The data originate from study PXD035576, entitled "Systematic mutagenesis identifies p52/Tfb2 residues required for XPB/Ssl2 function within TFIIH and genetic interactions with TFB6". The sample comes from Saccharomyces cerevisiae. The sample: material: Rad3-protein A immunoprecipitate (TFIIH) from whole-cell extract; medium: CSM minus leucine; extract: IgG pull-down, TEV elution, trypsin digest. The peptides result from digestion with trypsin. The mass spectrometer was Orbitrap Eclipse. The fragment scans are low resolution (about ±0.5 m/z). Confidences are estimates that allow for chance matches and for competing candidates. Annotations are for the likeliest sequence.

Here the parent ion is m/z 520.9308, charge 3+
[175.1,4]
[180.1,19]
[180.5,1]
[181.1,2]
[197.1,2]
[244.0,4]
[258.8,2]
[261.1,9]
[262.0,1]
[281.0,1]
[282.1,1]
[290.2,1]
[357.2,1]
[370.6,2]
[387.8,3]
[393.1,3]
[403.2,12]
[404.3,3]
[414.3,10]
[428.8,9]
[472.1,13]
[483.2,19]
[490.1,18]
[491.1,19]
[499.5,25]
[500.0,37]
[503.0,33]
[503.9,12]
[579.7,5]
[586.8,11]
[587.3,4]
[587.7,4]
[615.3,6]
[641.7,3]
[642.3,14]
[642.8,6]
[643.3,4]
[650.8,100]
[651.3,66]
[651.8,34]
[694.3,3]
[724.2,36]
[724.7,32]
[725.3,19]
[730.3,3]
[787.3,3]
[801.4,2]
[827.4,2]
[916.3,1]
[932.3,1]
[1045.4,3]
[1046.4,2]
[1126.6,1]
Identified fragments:
175.1	y1 +R
403.2	y3 +ID
258.8	y4 2+ +I
615.3	y5 +V
730.3	y6 +D
787.3	y7 +G
472.1	y8 2+ +R
586.8	y10 2+ +ND
650.8	y11 2+ +Q
724.2	y12 2+ +M(ox)
483.2	y12 3+
261.1	b2 +IM(ox)
503.0	b4 +QN
387.8	b6 2+ +DR
1045.4	b9 +GDV
579.7	b10 2+ +I
641.7	y11-H2O 2+
404.3	y3 iso1
503.9	b4 iso1
1046.4	b9 iso1
Plausible peptides:
* IM(ox)QNDRGDVIIDR (prob. 0.99)
Mods: oxidation on M2
Calculated mass: 1559.7726 Da
Mass error: -1.3 ppm
Cleavages seen: 11 of 12
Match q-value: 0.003
Protein: General transcription and DNA repair factor IIH subunit TFB1 (TFB1, P32776)
Location: 301-313
Organism: Saccharomyces cerevisiae
Precursor neutral mass: 1559.771 Da